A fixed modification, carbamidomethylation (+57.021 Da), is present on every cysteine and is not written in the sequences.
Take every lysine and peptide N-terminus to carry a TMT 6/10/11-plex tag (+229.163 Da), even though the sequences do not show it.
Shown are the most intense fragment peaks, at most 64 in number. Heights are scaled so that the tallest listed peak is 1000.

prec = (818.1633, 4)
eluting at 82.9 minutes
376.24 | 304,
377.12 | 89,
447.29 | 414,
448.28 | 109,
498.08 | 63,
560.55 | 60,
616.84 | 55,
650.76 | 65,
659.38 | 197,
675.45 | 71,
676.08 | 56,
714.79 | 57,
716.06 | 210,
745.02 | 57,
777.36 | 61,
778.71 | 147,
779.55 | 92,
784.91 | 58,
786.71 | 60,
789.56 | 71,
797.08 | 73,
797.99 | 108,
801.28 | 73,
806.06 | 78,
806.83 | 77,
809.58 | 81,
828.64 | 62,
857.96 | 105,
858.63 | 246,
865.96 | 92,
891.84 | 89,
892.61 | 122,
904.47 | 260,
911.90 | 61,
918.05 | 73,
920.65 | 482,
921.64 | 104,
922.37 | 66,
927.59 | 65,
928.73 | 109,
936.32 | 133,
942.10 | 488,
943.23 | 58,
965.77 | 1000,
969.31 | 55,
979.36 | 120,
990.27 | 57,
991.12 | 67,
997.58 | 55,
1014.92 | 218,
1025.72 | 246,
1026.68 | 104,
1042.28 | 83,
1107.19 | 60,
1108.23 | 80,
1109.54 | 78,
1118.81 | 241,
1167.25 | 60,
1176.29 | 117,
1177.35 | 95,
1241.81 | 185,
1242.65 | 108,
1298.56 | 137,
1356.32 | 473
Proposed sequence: SLQENEEEEIGNLELAWDMLDLAK, carrying a sodium ion in place of a proton (+21.982 Da) at an undetermined site
Chance of being right: 0.40
Neutral mass: 3268.624 Da
Peak labels: y1 = 376.24, y1 13C = 377.12, y2 = 447.29, y2 13C = 448.28, y3 = 560.55, a4 or b9^2 = 659.38, y4 = 675.45, b10^2 = 716.06, y11^2 = 778.71, b13^2 = 857.96, y13^2 = 891.84, y14^2 = 920.65, b14^2 = 922.37, b15^2 = 979.36, b16^2 = 1014.92, b18-H2O^2 = 1167.25, b18^2 = 1176.29, b19^2 = 1241.81, b20^2 = 1298.56

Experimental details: Organism: Homo sapiens. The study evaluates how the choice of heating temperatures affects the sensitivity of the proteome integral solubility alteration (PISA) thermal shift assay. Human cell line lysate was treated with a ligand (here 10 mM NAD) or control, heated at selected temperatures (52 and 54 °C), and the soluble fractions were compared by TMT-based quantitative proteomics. Sample conditions: material: cell line lysate. Proteins were proteolysed with trypsin. Note that the data were acquired on Orbitrap Fusion with CID fragmentation. Fragments were measured at unit resolution, so match them within 0.5 m/z.